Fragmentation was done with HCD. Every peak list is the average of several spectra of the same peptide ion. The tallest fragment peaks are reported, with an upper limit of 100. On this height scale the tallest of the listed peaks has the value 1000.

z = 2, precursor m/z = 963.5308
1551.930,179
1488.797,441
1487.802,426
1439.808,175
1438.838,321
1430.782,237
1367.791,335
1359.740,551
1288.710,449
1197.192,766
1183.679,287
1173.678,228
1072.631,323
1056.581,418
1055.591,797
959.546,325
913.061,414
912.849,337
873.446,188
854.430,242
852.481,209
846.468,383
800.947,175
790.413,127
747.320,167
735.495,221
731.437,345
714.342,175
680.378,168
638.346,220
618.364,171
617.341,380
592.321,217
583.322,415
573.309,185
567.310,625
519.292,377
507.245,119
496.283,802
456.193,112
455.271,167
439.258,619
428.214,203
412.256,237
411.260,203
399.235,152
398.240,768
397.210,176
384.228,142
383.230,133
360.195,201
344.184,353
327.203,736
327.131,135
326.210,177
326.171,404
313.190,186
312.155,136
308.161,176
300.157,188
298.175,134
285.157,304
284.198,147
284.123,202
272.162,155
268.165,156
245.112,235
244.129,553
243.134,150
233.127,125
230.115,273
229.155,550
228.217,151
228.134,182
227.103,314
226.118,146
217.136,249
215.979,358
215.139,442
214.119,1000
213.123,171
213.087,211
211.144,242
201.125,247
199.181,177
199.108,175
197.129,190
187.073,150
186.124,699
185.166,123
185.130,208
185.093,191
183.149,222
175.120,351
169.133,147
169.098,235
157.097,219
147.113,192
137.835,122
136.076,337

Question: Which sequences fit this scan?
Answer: Q[Gln->pyro-Glu]TLLGAADTLIDLVSREK, very strong, 99%

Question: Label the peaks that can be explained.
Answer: 496.283 is b5 | 1055.591 is y9-NH3 | 567.310 is b6 | 439.258 is b4 | 1359.740 is y12 | 1288.710 is y11 | 1488.797 is y14 M+1 | 1487.802 is y14 | 1056.581 is y9-NH3 M+1 | 326.171 is b3 | 846.468 is y7 | 519.292 is y4 | 731.437 is y6 | 959.546 is y8 | 1072.631 is y9 | 854.430 is b9 | 1430.782 is y13 | 1173.678 is y10 | 638.346 is b7 | 213.087 is b2 | 411.260 is a4 | 147.113 is y1 | 185.093 is a2 | 313.190 is internal LGAA | 308.161 is b3-H2O | 800.947 is y15++ | 618.364 is y5 | 680.378 is y12++ | 284.198 is internal LLG | 298.175 is a3

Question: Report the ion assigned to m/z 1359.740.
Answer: The peak at m/z 1359.740 is y12: the last 12 residues (ADTLIDLVSREK), charge 1+.

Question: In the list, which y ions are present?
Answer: y1, y4, y5, y6, y7, y8, y9, y10, y11, y12, y13, y14 and y15.

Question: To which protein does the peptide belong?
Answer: Hydroxylamine reductase (hcp, P75825), residues 378 to 395.